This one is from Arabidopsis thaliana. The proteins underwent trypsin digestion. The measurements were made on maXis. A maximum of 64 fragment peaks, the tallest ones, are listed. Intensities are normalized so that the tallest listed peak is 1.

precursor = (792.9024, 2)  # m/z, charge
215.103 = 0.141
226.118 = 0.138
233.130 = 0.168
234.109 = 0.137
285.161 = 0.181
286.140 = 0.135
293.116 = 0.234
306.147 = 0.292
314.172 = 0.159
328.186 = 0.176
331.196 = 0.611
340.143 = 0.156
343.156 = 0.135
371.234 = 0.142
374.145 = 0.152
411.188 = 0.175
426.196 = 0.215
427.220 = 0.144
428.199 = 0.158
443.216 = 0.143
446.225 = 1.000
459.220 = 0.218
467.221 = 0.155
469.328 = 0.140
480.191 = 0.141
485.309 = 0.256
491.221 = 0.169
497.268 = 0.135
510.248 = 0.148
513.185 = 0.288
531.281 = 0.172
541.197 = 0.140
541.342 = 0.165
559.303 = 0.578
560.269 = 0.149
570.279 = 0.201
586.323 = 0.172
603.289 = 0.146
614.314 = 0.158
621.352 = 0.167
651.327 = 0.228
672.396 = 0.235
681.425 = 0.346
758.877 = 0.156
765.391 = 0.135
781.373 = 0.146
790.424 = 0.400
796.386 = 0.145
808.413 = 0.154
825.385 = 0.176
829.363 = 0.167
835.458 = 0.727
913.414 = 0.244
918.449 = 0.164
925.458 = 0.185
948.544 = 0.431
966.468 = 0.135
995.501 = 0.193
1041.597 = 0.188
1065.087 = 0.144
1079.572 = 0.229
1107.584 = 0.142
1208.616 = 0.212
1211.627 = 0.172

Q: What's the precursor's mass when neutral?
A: That works out to 1583.790 Da: (m/z − 1.00728) × 2.

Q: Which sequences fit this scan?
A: AAYAEMLYILDPSK (0.99)

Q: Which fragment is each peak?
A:
b(3): 306.147
y(3)-NH3: 314.172
y(3): 331.196
y(4): 446.225
y(9)-H2O++: 531.281
y(5): 559.303
y(6): 672.396
y(7): 835.458
b(8): 913.414
y(8): 948.544
y(9): 1079.572
y(10): 1208.616

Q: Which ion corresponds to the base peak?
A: m/z: 446.225 | Ion: y(4) | Description: the last 4 residues (DPSK), charge 1+

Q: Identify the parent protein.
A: N-terminal acetyltransferase A complex auxiliary subunit NAA15 (NAA15, Q8VZM1), residues 767 to 780 (not unique: other genes encoding it, 2).